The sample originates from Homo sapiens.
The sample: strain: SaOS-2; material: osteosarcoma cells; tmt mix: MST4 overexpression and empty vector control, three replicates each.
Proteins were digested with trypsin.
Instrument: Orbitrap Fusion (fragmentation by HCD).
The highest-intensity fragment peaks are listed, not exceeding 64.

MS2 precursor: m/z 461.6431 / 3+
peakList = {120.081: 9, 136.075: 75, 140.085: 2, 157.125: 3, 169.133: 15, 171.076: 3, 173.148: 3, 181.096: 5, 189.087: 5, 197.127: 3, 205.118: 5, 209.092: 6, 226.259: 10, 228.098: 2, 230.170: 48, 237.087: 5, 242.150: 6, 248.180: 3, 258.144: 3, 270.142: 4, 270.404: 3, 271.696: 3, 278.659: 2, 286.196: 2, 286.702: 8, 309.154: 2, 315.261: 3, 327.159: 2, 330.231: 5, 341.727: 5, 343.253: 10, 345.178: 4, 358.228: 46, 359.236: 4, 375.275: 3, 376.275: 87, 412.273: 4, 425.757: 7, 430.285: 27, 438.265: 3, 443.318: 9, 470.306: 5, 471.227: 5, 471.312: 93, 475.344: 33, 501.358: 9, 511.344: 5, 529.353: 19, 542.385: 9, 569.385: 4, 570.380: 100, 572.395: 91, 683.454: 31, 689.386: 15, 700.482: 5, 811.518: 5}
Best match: [+229.1629]-QLVLQPVK[+229.1629] (99%)
Calculated monoisotopic mass: 1381.9063 Da | Mass error: +0.9 ppm | Bond coverage: 6 of 7 | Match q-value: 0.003 | From protein: Chromodomain-helicase-DNA-binding protein 8 (CHD8, Q9HCK8) | Protein's organism: Homo sapiens | Precursor neutral mass: 1381.907 Da
Annotation:
ion	m/z
y1	376.275
y2	475.344
y3	572.395
y3++	286.702
b1	358.228
b2	471.312
b3	570.380
b5	811.518
a1	330.231
a2	443.318
a3	542.385
int. PV-CO	169.133
int. PV	197.127
int. LQ	242.150
cleaved tag	230.170